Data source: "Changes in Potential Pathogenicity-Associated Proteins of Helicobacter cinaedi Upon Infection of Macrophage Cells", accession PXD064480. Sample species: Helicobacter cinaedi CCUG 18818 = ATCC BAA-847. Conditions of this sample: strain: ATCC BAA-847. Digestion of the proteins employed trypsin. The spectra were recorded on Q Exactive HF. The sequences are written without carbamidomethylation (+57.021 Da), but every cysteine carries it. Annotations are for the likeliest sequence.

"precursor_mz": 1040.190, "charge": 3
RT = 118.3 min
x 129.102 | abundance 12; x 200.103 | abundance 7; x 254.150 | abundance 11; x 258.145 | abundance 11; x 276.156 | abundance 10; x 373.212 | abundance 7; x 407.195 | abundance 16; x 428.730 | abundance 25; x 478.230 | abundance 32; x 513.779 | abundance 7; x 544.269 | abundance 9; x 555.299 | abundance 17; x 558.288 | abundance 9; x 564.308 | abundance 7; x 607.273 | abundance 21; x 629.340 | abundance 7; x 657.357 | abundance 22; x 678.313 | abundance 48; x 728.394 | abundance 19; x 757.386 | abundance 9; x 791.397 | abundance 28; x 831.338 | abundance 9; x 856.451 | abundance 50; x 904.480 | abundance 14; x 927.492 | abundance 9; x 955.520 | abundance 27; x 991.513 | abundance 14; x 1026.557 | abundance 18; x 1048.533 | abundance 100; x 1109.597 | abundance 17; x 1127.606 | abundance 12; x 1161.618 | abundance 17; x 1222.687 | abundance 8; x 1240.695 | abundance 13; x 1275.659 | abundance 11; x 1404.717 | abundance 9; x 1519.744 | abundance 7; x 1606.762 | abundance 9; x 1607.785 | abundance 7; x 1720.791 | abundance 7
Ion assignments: y2 at 276.156; y3 at 407.195; y4 at 478.230; y5 at 607.273; y6 at 678.313; y7 at 791.397; y8 at 904.480; y9 at 991.513; y10 at 1048.533; y11 at 1161.618; y12 at 1275.659; y15 at 1606.762; y16 at 1720.791; b6 at 544.269; b7 at 657.357; b8 at 728.394; b9 at 856.451; b9^2+ at 428.730; b10 at 955.520; b11 at 1026.557; b11^2+ at 513.779; b12 at 1127.606; b12^2+ at 564.308; b13 at 1240.695; y2-18 at 258.145; b12-18 at 1109.597; b12-18^2+ at 555.299; b13-18 at 1222.687; a2 at 129.102; AQ internal at 200.103
Putative IDs: {"VGGKSDIAQVATISANSDENIGSLIAEAMEK": "almost certain"}
Chemical formula: C130H220N36O50S; Monoisotopic mass: 3117.5500 Da; From protein: Chaperonin GroEL (groEL, A0AAI8QI73); Location: 137-167; Protein's organism: Helicobacter cinaedi; Measured neutral mass: 3117.548 Da; Order taken from the database: V1-D6, S14-A15, S17-E19, E30-K31